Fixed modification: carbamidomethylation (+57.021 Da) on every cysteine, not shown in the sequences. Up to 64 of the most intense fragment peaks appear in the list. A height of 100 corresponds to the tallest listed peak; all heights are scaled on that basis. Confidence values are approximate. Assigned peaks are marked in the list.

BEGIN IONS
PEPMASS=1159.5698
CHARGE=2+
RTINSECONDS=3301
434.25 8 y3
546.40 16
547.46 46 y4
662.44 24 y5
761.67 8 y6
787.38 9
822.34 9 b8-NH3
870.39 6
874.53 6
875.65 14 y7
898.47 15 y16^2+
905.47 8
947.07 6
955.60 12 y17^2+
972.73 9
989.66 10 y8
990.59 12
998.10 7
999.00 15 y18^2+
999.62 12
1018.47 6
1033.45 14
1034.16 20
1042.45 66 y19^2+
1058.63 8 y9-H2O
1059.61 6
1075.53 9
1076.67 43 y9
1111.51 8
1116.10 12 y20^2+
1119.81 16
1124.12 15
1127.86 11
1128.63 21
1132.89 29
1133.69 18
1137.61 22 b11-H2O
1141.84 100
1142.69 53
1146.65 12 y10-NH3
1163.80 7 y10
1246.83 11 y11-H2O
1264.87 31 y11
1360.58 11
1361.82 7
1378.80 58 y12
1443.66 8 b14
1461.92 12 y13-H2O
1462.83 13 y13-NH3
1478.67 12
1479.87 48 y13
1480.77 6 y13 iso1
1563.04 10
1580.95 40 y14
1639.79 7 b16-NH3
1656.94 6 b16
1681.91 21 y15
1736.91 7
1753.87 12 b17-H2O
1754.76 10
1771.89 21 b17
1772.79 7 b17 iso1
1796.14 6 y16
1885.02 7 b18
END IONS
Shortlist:
- SFSSNNTTTNTSSNNVDILK(+8.01)R(+10.01) - 99%
Modifications: a heavy SILAC label on K20 and a heavy SILAC label on R21 | Elemental formula: C81[13C]12H154N24[15N]6O38 | Precursor mass error: -0.6 ppm | Backbone bonds with an ion: 18 of 20 | Species: Staphylococcus aureus

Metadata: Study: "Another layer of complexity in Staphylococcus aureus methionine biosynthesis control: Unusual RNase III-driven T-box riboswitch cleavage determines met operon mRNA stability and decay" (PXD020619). Sample organism: Staphylococcus aureus subsp. aureus str. Newman. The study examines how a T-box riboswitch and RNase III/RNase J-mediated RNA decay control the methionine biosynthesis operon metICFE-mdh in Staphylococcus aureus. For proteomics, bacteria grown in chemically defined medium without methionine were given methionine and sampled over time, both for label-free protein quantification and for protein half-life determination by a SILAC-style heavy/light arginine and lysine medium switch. The proteins underwent trypsin digestion. Dissociation method: CID. The fragment scans are low resolution (about ±0.5 m/z).